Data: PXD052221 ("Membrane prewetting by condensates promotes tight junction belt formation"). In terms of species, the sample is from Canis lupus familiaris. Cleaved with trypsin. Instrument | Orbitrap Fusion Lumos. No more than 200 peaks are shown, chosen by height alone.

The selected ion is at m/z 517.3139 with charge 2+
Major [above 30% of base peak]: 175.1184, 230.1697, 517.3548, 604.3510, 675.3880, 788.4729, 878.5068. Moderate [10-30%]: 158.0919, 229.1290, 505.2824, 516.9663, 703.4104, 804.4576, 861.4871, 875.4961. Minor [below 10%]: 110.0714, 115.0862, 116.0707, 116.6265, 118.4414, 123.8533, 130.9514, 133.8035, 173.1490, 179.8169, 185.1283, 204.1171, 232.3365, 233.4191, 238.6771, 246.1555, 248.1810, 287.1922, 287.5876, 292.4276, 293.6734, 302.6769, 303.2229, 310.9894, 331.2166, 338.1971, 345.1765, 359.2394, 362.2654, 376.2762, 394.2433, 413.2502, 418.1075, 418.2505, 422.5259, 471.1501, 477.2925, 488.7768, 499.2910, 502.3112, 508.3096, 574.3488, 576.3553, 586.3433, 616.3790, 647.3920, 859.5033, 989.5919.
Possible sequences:
#1 [+229.1629]-TSSVAIAR | very strong
Modifications: a TMT 6/10/11-plex tag on the N-terminus
Elemental formula: C41[13C]4H81N12[15N]O14
Precursor error: +0.2 ppm
Share of listed intensity explained: 60%
Backbone bonds with an ion: 7 of 7
Organism: Canis lupus
Measured neutral mass: 1032.613 Da
Order not shown by the fragments: none
What each peak is: b5+ (675.39), y1+ (175.12), whole tag (230.17), b6+ (788.47), b4+ (604.35), b3+ (505.28), y7+ (703.41), y2-NH3+ (229.13), y1-NH3+ (158.09), b7+ (859.50), a4+ (576.36), precursor-H2O++ (508.31), y6+ (616.38), b1+ (331.22), b2+ (418.25), y2+ (246.16), a5+ (647.39), y3+ (359.24), a3+ (477.29), b4-H2O+ (586.34), y4-NH3+ (413.25), internal SSVA (345.18), internal AI (185.13), a1+ (303.22)